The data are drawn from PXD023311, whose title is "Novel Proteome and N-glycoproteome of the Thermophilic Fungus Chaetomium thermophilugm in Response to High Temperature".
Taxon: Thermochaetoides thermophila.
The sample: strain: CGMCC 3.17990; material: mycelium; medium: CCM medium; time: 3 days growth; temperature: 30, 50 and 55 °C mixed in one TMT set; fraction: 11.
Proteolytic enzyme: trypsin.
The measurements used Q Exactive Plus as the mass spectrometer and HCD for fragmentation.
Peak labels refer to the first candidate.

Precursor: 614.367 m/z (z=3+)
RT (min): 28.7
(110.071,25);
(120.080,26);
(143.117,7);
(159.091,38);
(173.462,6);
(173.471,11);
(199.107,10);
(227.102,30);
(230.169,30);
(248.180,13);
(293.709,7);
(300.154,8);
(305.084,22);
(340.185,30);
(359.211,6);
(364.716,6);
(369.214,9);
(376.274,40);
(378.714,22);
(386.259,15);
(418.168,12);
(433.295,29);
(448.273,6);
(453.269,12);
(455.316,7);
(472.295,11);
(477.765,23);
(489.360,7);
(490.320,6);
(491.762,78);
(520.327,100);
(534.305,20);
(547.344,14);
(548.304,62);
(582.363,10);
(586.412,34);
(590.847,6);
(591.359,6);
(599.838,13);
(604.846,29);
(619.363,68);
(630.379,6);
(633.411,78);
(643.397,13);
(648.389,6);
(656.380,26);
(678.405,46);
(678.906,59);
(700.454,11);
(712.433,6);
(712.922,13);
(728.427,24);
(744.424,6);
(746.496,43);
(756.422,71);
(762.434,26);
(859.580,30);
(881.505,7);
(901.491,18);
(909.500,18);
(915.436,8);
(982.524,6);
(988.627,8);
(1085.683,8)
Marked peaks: 376.27 y1, 433.30 y2, 520.33 y3, 633.41 y4, 746.50 y5, 859.58 y6, 988.63 y7, 1085.68 y8, 359.21 b1, 472.30 b2, 619.36 b3, 756.42 b4, 378.71 b4^2, 982.52 b6, 491.76 b6^2, 548.30 b7^2, 604.85 b8^2, 728.43 a4, 199.11 int. PE-28, 227.10 int. PE, 340.19 int. PEL, 453.27 int. PELL, 110.07 imm H, 120.08 imm F, 230.17 cleaved tag
Assignment: [TMT6plex]-Q[Deamidated]LFHPELLISGK[TMT6plex], almost certain
Mods: a TMT 6/10/11-plex tag on the N-terminus, deamidation on Q1 and a TMT 6/10/11-plex tag on K12; Formula: C81[13C]8H143N17[15N]2O22; Protein match: Tubulin alpha chain (CTHT_0073290, G0SHT4); Taxon: Chaetomium thermophilum; Measured neutral mass: 1840.079 Da